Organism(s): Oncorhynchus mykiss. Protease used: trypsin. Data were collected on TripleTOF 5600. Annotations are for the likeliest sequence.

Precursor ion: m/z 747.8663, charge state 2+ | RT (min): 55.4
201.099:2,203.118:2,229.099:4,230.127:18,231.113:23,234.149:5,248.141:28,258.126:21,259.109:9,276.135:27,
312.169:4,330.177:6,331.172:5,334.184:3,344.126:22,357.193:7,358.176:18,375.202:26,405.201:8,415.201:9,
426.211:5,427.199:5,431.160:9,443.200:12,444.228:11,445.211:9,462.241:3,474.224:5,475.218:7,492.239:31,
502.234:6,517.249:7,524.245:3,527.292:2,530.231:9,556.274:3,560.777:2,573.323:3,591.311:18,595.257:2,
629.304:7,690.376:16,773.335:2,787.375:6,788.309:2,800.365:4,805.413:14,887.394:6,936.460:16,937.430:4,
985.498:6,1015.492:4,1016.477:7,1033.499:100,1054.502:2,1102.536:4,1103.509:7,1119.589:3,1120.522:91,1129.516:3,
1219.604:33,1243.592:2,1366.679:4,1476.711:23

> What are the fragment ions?
mz,ion
234.149,y2
405.201,y4
492.239,y5
591.311,y6
690.376,y7
805.413,y8
936.460,y9
1033.499,y10
517.249,y10 2+
1120.522,y11
560.777,y11 2+
1219.604,y12
1366.679,y13
276.135,b2
375.202,b3
462.241,b4
330.177,y3-H2O
474.224,y5-H2O
475.218,y5-NH3
1015.492,y10-H2O
1016.477,y10-NH3
1102.536,y11-H2O
1103.509,y11-NH3
258.126,b2-H2O
259.109,b2-NH3
357.193,b3-H2O
358.176,b3-NH3
444.228,b4-H2O
445.211,b4-NH3
887.394,b8-NH3
985.498,b9-H2O
1129.516,b11-H2O
1243.592,b12-H2O
248.141,a2
229.099,int(PM)
344.126,int(PMD)
415.201,int(VSPM)
431.160,int(SPMD)
443.200,int(PMDV)

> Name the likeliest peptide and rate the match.
1. QFVSPMDVVSGNSK | confident, 99%

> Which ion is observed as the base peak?
At m/z 1033.499 the ion is y10, which denotes the last 10 residues (PMDVVSGNSK), charge 1+.

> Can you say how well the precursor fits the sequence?
The theoretical value, m/z 747.8665, yields a relative error of -0.3 ppm.